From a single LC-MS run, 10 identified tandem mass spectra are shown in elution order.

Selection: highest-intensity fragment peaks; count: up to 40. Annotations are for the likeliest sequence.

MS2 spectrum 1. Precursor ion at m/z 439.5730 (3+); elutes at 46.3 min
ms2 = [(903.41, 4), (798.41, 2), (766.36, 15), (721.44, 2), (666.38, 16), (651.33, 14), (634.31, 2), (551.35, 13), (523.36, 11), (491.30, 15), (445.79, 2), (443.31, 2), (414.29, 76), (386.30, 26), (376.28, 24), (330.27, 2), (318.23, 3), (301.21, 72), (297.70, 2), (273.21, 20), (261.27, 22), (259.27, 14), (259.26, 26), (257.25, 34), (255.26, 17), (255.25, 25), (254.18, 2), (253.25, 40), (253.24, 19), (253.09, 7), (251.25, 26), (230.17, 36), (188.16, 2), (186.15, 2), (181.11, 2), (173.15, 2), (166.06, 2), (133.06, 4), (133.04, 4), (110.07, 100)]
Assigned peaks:
110.07,immonium H
133.04,immonium C(cam)
230.17,cleaved tag
253.09,HD internal
273.21,a1
301.21,b1
376.28,y1
386.30,a2
414.29,b2
491.30,y2
523.36,a3
551.35,b3
634.31,y3-NH3
651.33,y3
666.38,b4
766.36,y4
903.41,y5
Candidate sequences:
1. [TMT6plex]-AIHDC[Carbamidomethyl]DK[TMT6plex] (99%)

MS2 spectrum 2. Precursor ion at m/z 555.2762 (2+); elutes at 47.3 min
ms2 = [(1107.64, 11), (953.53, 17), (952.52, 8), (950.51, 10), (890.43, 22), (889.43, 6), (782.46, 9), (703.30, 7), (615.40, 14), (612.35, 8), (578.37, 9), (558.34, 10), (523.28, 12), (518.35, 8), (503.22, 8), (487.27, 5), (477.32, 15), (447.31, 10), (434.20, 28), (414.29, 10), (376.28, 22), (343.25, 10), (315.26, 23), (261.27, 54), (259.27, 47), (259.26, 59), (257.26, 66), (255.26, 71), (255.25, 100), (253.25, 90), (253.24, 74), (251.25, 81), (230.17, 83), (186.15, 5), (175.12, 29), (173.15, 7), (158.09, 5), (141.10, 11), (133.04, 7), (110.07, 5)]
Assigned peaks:
158.09,y1-NH3
175.12,y1
230.17,cleaved tag
315.26,a1
343.25,b1
414.29,b2
434.20,y4
523.28,p-CH4SO²⁺
612.35,b4-CH4SO
703.30,y7-CH4SO
Candidate sequences:
1. [TMT6plex]-IAM[Oxidation]DGSDR (90%)

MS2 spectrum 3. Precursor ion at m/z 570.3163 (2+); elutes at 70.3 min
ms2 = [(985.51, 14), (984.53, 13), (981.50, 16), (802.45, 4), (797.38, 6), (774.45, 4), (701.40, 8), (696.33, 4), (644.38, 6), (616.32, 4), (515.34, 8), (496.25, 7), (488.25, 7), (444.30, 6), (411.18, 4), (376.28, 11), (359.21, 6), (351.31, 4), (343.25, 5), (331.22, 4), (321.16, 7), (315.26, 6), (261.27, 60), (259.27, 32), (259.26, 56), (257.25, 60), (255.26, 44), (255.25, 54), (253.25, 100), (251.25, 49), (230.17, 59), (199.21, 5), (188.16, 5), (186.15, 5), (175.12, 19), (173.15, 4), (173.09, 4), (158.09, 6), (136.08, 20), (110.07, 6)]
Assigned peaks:
136.08,immonium Y
158.09,y1-NH3
175.12,y1
230.17,cleaved tag
315.26,a1
321.16,y2-NH3
343.25,b1
444.30,b2
496.25,y4
515.34,b3
644.38,b4
696.33,y6
701.40,b5
774.45,a6
797.38,y7
802.45,b6
Candidate sequences:
1. [TMT6plex]-LTAEGTYR (99%)

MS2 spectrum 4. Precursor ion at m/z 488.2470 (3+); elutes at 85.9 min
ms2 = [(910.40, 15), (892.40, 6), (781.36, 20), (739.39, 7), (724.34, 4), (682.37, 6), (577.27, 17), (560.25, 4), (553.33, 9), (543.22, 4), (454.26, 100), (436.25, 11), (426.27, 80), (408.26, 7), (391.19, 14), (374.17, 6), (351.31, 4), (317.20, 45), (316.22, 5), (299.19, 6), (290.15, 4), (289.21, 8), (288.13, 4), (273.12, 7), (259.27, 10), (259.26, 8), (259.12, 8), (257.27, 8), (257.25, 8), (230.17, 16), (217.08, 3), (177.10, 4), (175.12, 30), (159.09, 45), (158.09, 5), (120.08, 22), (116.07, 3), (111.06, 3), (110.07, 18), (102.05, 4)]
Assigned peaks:
102.05,immonium E
110.07,immonium H
120.08,immonium F
158.09,y1-NH3
159.09,immonium W
175.12,y1
217.08,TD internal
230.17,cleaved tag
273.12,y2-NH3
288.13,WT internal
289.21,a1
290.15,y2
317.20,b1
374.17,y3-NH3
391.19,y3
426.27,a2
436.25,b2-H2O
454.26,b2
553.33,b3
560.25,y4-NH3
577.27,y4
682.37,b4
724.34,y5
739.39,b5
781.36,y6
892.40,y7-H2O
910.40,y7
Candidate sequences:
1. [TMT6plex]-SHVEGFWTDR (99%)

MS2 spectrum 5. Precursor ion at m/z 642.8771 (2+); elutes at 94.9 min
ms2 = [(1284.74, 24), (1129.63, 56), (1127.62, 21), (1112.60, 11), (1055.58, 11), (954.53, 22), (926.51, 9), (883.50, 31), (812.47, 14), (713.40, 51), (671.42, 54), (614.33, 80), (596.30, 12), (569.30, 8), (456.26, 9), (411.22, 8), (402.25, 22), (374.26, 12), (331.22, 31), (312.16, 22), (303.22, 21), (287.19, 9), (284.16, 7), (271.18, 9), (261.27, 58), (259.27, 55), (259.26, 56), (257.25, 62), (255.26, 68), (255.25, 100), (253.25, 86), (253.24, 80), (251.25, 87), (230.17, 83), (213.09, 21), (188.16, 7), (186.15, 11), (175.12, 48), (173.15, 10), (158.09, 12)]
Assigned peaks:
158.09,y1-NH3
175.12,y1
230.17,cleaved tag
271.18,y2-NH3
303.22,a1
312.16,PDV internal
331.22,b1
374.26,a2
402.25,b2
411.22,PDVV internal
456.26,y4-NH3
596.30,PDVVNA internal
614.33,b4
671.42,y6
713.40,b5
812.47,b6
883.50,y8
926.51,b7
954.53,y9
1284.74,p
Candidate sequences:
1. [TMT6plex]-TAPDVVNAIR (99%)

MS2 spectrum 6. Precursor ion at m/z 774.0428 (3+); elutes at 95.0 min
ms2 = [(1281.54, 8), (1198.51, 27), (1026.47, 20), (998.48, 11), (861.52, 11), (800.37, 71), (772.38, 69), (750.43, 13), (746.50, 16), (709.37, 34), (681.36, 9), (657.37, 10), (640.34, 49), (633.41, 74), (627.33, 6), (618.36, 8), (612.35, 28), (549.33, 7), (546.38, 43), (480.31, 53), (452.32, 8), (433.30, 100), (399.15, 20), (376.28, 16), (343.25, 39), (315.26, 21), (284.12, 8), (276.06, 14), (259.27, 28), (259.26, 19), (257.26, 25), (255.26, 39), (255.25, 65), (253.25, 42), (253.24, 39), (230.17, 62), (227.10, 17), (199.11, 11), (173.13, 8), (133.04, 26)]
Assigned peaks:
133.04,immonium C(cam)
199.11,PE-CO internal
227.10,PE internal
230.17,cleaved tag
276.06,C[Carbamidomethyl]D internal
284.12,PEG internal
315.26,a1
343.25,b1
376.28,y1
399.15,PEGD internal
433.30,y2
452.32,a2
480.31,b2
546.38,y3
612.35,a3
633.41,y4
640.34,b3
746.50,y5
772.38,a4
800.37,b4
861.52,y6
998.48,a6
1026.47,b6
1198.51,b8
1281.54,b9-H2O
Candidate sequences:
1. [TMT6plex]-IHC[Carbamidomethyl]C[Carbamidomethyl]PEGDTC[Carbamidomethyl]DLSIGK[TMT6plex] (99%)

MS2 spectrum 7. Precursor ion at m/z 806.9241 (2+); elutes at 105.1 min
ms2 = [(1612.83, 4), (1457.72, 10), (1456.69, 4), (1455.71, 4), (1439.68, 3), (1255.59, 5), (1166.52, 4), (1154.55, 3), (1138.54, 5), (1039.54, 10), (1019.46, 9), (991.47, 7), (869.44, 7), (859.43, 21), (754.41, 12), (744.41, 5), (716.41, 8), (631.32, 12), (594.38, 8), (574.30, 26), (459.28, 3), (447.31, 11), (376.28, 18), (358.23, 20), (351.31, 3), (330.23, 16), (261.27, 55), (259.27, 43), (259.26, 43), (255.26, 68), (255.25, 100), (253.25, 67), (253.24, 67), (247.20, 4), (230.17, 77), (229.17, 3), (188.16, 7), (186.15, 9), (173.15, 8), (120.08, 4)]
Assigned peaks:
120.08,immonium F
230.17,cleaved tag
330.23,a1
358.23,b1
376.28,y1
447.31,y2
459.28,b2
574.30,b3
594.38,y3
631.32,b4
716.41,a5
744.41,b5
754.41,y4
859.43,b6
869.44,y5
991.47,a7
1019.46,b7
1039.54,y7
1612.83,p
Candidate sequences:
1. [TMT6plex]-QTDGLDC[Carbamidomethyl]FAK[TMT6plex] (99%)

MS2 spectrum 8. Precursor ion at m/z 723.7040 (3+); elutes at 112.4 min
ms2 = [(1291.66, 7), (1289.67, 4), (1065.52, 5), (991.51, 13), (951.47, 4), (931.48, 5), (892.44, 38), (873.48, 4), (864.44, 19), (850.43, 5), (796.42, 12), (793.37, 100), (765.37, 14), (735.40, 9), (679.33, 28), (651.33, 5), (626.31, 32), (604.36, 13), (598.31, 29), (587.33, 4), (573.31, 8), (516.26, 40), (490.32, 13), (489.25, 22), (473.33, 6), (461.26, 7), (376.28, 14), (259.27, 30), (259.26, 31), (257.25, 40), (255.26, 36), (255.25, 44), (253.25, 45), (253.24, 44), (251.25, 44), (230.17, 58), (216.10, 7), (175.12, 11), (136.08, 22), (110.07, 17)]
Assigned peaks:
136.08,immonium Y
230.17,cleaved tag
376.28,y1
490.32,y2
516.26,b3
587.33,y3-NH3
604.36,y3
651.33,a4
679.33,b4
735.40,y4
765.37,a5
793.37,b5
850.43,y5
864.44,a6
892.44,b6
951.47,y6
991.51,b7
1065.52,y7
Candidate sequences:
1. [TMT6plex]-NGDYNVVINTDMNNK[TMT6plex] (99%)

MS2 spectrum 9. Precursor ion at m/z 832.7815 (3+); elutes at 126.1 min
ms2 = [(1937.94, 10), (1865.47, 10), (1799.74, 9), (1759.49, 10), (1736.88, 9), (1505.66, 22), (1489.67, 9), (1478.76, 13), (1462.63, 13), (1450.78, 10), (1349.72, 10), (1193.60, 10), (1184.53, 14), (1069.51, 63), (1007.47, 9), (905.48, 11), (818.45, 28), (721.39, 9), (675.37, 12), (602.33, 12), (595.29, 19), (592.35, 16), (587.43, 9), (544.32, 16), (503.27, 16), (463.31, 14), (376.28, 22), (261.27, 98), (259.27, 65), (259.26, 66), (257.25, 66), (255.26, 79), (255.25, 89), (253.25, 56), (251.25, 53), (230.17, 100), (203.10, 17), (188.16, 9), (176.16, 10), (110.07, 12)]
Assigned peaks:
230.17,cleaved tag
376.28,y1
463.31,y2
544.32,b5²⁺
587.43,b1
592.35,y3
675.37,b7²⁺
721.39,y4
818.45,y5
905.48,y6
1349.72,b7
Candidate sequences:
1. [TMT6plex]-K[TMT6plex]LEEEFDELSPEESK[TMT6plex] (90%)

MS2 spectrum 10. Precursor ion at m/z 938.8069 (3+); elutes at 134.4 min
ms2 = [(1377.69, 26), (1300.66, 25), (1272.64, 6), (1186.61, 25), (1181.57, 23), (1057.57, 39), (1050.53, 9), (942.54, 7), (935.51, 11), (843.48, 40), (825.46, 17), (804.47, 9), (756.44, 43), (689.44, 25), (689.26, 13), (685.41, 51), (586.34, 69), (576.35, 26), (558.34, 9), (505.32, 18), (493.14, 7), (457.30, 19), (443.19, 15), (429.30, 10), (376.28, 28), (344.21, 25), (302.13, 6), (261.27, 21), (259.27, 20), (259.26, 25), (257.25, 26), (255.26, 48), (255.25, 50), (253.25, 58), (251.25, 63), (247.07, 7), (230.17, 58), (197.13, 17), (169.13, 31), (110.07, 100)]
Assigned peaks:
110.07,immonium H
169.13,PV-CO internal
197.13,PV internal
230.17,cleaved tag
247.07,MD internal
302.13,SVD internal
344.21,b1
376.28,y1
429.30,a2
443.19,PVMD internal
457.30,b2
493.14,MDMD internal
505.32,y2
558.34,a3
576.35,y3
586.34,b3
685.41,b4
689.26,PVMDMD internal
689.44,y4
756.44,b5
804.47,y5
825.46,b6-H2O
843.48,b6
935.51,y6
942.54,b7
1050.53,y7
1057.57,b8
1181.57,y8
1186.61,b9
1300.66,b10
1377.69,y10
Candidate sequences:
1. [TMT6plex]-NLEVASVDENHPVMDMDLAEK[TMT6plex] (99%)

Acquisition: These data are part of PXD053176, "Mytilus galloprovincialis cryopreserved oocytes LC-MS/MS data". This sample is of Mytilus galloprovincialis origin. Recorded for this sample: material: oocytes; multiplexed conditions: seawater control, DMSO 1.5 M, ethylene glycol 1.5 M, each cryoprotectant with flash freezing or monitored slow freezing; fraction: 3. The digestion used trypsin. The instrument in this experiment was LTQ Orbitrap Elite.